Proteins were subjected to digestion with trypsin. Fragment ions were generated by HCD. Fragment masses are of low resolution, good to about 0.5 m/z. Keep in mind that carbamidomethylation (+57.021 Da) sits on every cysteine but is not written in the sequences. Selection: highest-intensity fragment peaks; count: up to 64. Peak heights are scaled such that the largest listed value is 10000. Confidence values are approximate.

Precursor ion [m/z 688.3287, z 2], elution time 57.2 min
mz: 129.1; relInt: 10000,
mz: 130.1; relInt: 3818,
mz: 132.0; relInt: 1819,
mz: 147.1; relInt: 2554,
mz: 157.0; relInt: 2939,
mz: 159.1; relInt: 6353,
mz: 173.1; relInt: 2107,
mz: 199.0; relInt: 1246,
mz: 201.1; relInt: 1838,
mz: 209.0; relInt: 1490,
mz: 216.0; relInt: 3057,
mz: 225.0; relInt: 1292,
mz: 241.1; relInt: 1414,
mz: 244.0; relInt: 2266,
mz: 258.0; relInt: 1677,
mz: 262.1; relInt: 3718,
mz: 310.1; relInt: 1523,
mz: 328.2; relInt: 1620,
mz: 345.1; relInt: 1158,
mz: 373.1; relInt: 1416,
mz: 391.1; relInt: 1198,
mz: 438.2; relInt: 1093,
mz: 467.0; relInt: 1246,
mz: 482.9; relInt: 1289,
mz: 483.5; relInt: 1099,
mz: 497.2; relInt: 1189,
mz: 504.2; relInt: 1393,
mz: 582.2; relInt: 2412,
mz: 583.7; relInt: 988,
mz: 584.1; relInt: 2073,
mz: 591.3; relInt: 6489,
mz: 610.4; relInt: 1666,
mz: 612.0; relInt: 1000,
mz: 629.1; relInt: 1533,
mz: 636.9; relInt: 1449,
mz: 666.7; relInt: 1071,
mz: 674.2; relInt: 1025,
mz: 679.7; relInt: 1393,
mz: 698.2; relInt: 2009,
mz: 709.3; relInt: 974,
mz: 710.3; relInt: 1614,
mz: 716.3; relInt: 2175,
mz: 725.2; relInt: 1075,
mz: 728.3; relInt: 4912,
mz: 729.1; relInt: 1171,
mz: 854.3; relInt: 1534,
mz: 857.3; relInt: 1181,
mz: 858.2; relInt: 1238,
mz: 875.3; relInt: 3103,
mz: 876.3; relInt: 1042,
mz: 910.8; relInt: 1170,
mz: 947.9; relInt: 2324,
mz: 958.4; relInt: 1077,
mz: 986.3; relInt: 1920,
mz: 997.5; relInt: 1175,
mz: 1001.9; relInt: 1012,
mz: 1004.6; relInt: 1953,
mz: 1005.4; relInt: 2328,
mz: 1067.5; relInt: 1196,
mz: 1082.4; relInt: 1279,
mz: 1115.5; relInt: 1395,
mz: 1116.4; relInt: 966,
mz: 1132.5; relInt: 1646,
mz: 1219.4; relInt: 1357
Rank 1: (+43.01)-LSQEFHSLEDK
Probability correct: 0.90
PTMs: carbamylation on the N-terminus | Calculated mass: 1374.6416 Da | Precursor error: +0.9 ppm | Backbone bonds with an ion: 9 of 10 | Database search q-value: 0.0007 | Observed mass: 1374.643 Da | Residues the ladder does not order: Q3-E4
Fragment matches: 129.1 = a1; 591.3 = y5; 728.3 = y6; 262.1 = y2; 875.3 = y7; 216.0 = a2; 157.0 = b1; 147.1 = y1; 244.0 = b2; 610.4 = y10^2+; 1132.5 = y9; 710.3 = y6-H2O; 854.3 = b7-H2O; 373.1 = y3-H2O; 1115.5 = y9-NH3; 504.2 = y4; 1219.4 = y10; 391.1 = y3; 729.1 = y6 isotope; 438.2 = y7^2+; 876.3 = y7 isotope; 1116.4 = y9-NH3 isotope